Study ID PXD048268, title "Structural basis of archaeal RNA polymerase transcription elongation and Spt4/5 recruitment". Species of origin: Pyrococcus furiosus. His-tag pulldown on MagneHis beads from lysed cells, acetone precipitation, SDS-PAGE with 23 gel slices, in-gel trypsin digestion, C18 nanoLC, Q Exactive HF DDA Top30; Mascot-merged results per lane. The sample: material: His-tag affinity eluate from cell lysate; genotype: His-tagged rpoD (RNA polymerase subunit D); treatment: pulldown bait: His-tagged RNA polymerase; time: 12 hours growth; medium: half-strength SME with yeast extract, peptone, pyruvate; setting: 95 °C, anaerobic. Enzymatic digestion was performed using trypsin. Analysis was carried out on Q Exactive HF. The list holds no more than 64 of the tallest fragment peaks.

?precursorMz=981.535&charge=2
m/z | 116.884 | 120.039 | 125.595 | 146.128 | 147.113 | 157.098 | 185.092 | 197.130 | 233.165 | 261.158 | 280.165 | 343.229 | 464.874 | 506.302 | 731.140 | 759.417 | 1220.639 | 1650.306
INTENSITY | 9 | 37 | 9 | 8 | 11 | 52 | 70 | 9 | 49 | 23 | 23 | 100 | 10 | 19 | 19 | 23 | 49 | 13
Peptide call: IFPSPSLGGVESLATYPVK
How sure: 90%
Also possible: none close
Intensity explained: 76%
Cleavages seen: 6 of 18
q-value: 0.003
From protein: Cystathionine gamma-lyase (Gamma-cystathionase) (PF1266, Q8U1E2)
Assigned peaks: y1 at 147.11, int. GV at 157.10, int. PS at 185.09, int. PV at 197.13, a2 at 233.17, b2 at 261.16, y3 at 343.23, y4 at 506.30, y15^2 at 759.42, y12 at 1220.64